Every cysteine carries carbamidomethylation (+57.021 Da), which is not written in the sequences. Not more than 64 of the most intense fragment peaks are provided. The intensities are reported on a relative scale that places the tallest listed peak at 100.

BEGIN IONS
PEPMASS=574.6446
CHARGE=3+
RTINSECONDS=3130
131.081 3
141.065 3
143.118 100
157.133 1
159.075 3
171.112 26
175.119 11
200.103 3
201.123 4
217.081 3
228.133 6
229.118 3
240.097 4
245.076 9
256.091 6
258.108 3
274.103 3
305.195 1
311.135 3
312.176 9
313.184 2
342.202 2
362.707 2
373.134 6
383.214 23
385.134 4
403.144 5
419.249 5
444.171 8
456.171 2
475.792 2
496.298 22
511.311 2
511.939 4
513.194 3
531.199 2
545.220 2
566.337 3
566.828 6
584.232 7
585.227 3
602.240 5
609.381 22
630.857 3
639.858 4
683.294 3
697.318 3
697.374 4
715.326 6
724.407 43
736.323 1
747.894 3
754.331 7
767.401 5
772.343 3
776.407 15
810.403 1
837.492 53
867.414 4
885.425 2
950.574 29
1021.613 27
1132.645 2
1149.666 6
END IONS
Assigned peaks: 175.119 y1 | 312.176 y2 | 383.214 y3 | 496.298 y4 | 609.381 y5 | 305.195 y5(2+) | 724.407 y6 | 362.707 y6(2+) | 837.492 y7 | 419.249 y7(2+) | 950.574 y8 | 475.792 y8(2+) | 1021.613 y9 | 511.311 y9(2+) | 1149.666 y10 | 639.858 y11(2+) | 697.374 y12(2+) | 747.894 y13(2+) | 776.407 y14(2+) | 171.112 b2 | 228.133 b3 | 772.343 b8 | 885.425 b9 | 1132.645 y10-NH3 | 566.337 y10-H2O(2+) | 566.828 y10-NH3(2+) | 630.857 y11-H2O(2+) | 767.401 y14-H2O(2+) | 683.294 b7-H2O | 754.331 b8-H2O | 867.414 b9-H2O | 143.118 a2 | 131.081 internal GT-CO | 141.065 internal GT-H2O | 159.075 internal GT | 200.103 internal QA | 201.123 internal ID-CO | 217.081 internal TD | 229.118 internal ID | 240.097 internal EQ-H2O | 245.076 internal DE | 256.091 internal GTD-H2O | 258.108 internal EQ | 274.103 internal GTD | 313.184 internal QAI | 342.202 internal IID | 373.134 internal DEQ | 403.144 internal GTDE | 444.171 internal DEQA
Candidate sequences:
1. GLGTDEQAIIDILAHR (prob. 0.99)
Chemical formula: C74H124N22O25; Theoretical neutral mass: 1720.9108 Da; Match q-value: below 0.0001; Protein match: Annexin (NEZAVI_LOCUS1850, A0A9P0GYC6); Residues: 63-78; Protein's organism: Nezara viridula; Observed mass: 1720.912 Da

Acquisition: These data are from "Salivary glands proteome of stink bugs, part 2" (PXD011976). Species of origin: Nezara viridula. Sample details: material: salivary glands; sex and stage: mature female; extract: soluble protein extract, trypsin digest. Peptides were generated by digestion with trypsin. Data acquired on Q Exactive Plus.